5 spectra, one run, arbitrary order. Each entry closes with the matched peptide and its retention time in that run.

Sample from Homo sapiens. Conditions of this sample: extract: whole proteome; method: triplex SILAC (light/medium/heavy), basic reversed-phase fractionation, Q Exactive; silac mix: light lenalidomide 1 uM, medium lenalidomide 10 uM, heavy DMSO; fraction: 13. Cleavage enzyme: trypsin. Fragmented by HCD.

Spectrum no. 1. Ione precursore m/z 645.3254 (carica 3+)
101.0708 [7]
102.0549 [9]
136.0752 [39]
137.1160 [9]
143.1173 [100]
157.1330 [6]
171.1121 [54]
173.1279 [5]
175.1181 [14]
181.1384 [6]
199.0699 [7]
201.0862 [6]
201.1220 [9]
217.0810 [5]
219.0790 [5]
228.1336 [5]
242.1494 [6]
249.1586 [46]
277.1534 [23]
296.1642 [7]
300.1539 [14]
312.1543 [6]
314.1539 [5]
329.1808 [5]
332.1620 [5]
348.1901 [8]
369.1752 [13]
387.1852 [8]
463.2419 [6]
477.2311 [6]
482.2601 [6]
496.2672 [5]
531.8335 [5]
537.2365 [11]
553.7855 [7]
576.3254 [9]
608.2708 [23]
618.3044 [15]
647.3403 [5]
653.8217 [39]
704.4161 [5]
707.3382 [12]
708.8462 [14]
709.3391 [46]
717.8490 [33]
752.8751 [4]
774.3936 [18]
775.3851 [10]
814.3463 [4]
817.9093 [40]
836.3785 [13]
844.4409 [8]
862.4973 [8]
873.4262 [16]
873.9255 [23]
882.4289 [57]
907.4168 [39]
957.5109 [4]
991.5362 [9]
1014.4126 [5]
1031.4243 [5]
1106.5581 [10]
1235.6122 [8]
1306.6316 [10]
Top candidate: AVESIQAEDESAKLC(+57.02)KR (0.99)
Peaks accounted for: 175.1181 (y1), 463.2419 (y3), 576.3254 (y4), 704.4161 (y5), 862.4973 (y7), 991.5362 (y8), 496.2672 (y8 2+), 1106.5581 (y9), 553.7855 (y9 2+), 618.3044 (y10 2+), 1306.6316 (y11), 653.8217 (y11 2+), 717.8490 (y12 2+), 774.3936 (y13 2+), 817.9093 (y14 2+), 882.4289 (y15 2+), 171.1121 (b2), 300.1539 (b3), 387.1852 (b4), 708.8462 (y12-H2O 2+), 709.3391 (y12-NH3 2+), 873.4262 (y15-H2O 2+), 873.9255 (y15-NH3 2+), 369.1752 (b4-H2O), 482.2601 (b5-H2O), 143.1173 (a2), 173.1279 (SI-CO internal), 199.0699 (ES-H2O internal), 201.0862 (AE internal), 201.1220 (SI internal), 217.0810 (ES internal), 242.1494 (IQ internal), 329.1808 (SIQ internal), 101.0708 (imm(Q)), 102.0549 (imm(E))
tR = 31.3 min

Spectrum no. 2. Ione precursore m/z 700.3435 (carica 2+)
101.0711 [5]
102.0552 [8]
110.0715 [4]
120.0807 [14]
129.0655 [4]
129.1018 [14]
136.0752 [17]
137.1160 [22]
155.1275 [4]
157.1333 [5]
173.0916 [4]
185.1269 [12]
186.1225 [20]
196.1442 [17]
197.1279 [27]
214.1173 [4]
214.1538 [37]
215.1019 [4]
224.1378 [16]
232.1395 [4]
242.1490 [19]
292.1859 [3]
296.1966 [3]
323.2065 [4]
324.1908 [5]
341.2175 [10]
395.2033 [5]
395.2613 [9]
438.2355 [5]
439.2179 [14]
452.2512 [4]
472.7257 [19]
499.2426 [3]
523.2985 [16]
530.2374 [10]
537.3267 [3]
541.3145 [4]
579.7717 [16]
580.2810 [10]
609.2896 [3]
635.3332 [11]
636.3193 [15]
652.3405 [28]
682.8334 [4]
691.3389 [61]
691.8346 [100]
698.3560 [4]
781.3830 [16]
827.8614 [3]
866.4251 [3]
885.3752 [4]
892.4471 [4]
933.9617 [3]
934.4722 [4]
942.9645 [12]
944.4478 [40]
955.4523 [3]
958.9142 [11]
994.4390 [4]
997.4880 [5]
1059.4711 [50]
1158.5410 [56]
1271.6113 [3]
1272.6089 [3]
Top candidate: QLVDYEEKYGR (0.99)
Peaks accounted for: 232.1395 (y2), 395.2033 (y3), 523.2985 (y4), 652.3405 (y5), 781.3830 (y6), 944.4478 (y7), 472.7257 (y7 2+), 1059.4711 (y8), 530.2374 (y8 2+), 1158.5410 (y9), 579.7717 (y9 2+), 636.3193 (y10 2+), 242.1490 (b2), 341.2175 (b3), 224.1378 (b2-H2O), 323.2065 (b3-H2O), 324.1908 (b3-NH3), 438.2355 (b4-H2O), 439.2179 (b4-NH3), 101.0711 (a1), 214.1538 (a2), 691.3389 (precursor-H2O 2+), 691.8346 (precursor-NH3 2+), 215.1019 (VD internal), 102.0552 (imm(E)), 136.0752 (imm(Y))
tR = 36.0 min

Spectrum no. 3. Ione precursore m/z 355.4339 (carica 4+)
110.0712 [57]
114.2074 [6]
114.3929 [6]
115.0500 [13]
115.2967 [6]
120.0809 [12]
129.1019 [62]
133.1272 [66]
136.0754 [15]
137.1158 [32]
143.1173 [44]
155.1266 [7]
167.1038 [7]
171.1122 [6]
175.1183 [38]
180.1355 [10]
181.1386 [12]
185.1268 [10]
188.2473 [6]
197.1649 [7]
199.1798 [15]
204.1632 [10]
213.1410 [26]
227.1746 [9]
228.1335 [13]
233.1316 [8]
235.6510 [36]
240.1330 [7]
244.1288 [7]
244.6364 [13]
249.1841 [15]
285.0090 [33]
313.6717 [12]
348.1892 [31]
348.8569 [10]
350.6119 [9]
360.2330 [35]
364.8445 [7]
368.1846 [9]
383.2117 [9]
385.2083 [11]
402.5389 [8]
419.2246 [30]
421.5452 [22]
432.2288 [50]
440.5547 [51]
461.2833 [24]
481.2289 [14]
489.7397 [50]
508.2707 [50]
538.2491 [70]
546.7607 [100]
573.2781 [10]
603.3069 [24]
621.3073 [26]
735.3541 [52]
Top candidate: VGGLNDKNC(+57.02)TGKR (0.99)
Peaks accounted for: 175.1183 (y1), 360.2330 (y3), 461.2833 (y4), 621.3073 (y5), 735.3541 (y6), 368.1846 (y6 2+), 432.2288 (y7 2+), 489.7397 (y8 2+), 546.7607 (y9 2+), 364.8445 (y9 3+), 603.3069 (y10 2+), 402.5389 (y10 3+), 421.5452 (y11 3+), 440.5547 (y12 3+), 481.2289 (y8-NH3 2+), 538.2491 (y9-NH3 2+), 129.1019 (a2), 115.0500 (GG internal), 143.1173 (GL-CO internal), 171.1122 (GL internal), 228.1335 (LN internal), 244.1288 (DK internal)
tR = 11.3 min

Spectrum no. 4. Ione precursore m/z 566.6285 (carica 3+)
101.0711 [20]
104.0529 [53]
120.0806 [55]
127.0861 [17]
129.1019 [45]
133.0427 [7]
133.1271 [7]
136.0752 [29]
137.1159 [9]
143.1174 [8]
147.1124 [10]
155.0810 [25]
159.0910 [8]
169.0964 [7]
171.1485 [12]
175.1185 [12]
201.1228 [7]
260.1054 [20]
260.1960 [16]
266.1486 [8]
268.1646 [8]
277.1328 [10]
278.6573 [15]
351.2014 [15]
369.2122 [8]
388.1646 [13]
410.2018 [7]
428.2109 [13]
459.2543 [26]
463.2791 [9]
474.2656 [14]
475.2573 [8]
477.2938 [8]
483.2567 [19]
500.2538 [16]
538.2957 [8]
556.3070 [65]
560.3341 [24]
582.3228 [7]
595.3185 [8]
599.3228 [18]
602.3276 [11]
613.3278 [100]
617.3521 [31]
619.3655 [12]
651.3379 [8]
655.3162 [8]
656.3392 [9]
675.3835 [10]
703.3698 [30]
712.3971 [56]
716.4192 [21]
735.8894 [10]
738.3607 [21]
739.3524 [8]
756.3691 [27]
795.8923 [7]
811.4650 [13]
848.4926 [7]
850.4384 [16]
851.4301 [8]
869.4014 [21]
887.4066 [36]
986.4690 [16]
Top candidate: AGMQPGLTMVVGPPGTGK (0.99)
Peaks accounted for: 147.1124 (y1), 459.2543 (y5), 556.3070 (y6), 278.6573 (y6 2+), 613.3278 (y7), 712.3971 (y8), 811.4650 (y9), 260.1054 (b3), 388.1646 (b4), 655.3162 (b7), 756.3691 (b8), 887.4066 (b9), 986.4690 (b10), 129.1019 (y1-H2O), 538.2957 (y6-H2O), 595.3185 (y7-H2O), 738.3607 (b8-H2O), 869.4014 (b9-H2O), 101.0711 (a2), 127.0861 (PG-CO internal), 155.0810 (PG internal), 268.1646 (PGL internal), 351.2014 (VGPP internal), 369.2122 (PGLT internal), 410.2018 (PPGTG internal), 500.2538 (PGLTM internal), 599.3228 (PGLTMV internal), 104.0529 (imm(M))
tR = 64.7 min

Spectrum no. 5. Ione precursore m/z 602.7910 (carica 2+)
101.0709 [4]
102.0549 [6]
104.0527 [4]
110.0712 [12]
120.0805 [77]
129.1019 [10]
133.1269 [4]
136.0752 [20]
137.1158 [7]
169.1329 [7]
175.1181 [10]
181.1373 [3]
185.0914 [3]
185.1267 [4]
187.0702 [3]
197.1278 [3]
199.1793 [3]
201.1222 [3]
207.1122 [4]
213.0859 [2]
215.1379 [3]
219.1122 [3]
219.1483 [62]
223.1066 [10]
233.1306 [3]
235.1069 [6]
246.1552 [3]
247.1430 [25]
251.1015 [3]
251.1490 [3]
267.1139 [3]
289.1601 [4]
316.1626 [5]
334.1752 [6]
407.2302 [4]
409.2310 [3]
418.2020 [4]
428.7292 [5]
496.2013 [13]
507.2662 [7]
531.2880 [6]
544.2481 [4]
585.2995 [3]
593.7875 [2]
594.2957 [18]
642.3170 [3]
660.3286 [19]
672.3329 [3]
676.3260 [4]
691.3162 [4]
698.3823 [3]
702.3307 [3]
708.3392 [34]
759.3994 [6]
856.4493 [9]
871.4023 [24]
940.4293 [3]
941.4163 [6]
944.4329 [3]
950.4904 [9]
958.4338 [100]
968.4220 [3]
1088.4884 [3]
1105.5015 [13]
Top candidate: VFSYNSNFAR (0.99)
Peaks accounted for: 175.1181 (y1), 246.1552 (y2), 507.2662 (y4), 594.2957 (y5), 708.3392 (y6), 871.4023 (y7), 958.4338 (y8), 1105.5015 (y9), 247.1430 (b2), 334.1752 (b3), 691.3162 (y6-NH3), 940.4293 (y8-H2O), 544.2481 (y9-H2O 2+), 316.1626 (b3-H2O), 941.4163 (b8-H2O), 219.1483 (a2), 593.7875 (precursor-H2O 2+), 207.1122 (FS-CO internal), 219.1122 (FA internal), 223.1066 (SY-CO internal), 235.1069 (FS internal), 251.1015 (SY internal), 120.0805 (imm(F)), 136.0752 (imm(Y))
tR = 45.7 min